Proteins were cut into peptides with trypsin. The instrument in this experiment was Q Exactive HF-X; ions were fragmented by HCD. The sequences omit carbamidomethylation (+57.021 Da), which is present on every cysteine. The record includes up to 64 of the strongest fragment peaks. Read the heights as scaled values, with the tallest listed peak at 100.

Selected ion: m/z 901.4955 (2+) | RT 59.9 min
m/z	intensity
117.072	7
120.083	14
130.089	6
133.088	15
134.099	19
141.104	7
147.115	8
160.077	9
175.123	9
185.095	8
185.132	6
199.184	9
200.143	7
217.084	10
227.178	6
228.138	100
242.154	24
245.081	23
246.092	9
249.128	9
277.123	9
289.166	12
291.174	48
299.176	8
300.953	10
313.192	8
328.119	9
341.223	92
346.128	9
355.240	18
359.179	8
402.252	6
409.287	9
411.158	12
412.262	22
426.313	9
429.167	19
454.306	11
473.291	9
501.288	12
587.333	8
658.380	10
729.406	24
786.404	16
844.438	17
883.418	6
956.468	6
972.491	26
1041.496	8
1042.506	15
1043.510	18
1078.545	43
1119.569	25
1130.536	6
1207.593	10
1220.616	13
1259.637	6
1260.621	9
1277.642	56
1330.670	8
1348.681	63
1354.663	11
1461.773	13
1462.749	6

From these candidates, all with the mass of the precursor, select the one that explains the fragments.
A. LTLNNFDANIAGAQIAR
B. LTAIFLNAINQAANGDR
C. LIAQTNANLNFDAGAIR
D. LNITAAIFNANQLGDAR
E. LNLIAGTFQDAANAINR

Answer E: LNLIAGTFQDAANAINR. Matched b and y ion counts: 0 for A, 0 for B, 1 for C, 4 for D and 15 for E.

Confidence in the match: 99%
Peak annotations: y1 = 175.12; y2 = 289.17; y3 = 402.25; y4 = 473.29; y5 = 587.33; y6 = 658.38; y7 = 729.41; y8 = 844.44; y9 = 972.49; y10 = 1119.57; y11 = 1220.62; y12 = 1277.64; y13 = 1348.68; y14 = 1461.77; b2 = 228.14; b3 = 341.22; b4 = 454.31; y12-18 = 1259.64; y12-17 = 1260.62; y13-18 = 1330.67; a2 = 200.14; a4 = 426.31; internal-IA = 185.13; internal-LI-28 = 199.18; internal-LI = 227.18; internal-IAG = 242.15; internal-TF = 249.13; internal-NAI = 299.18; internal-LIAG = 355.24; internal-NLIA = 412.26; imm(F) = 120.08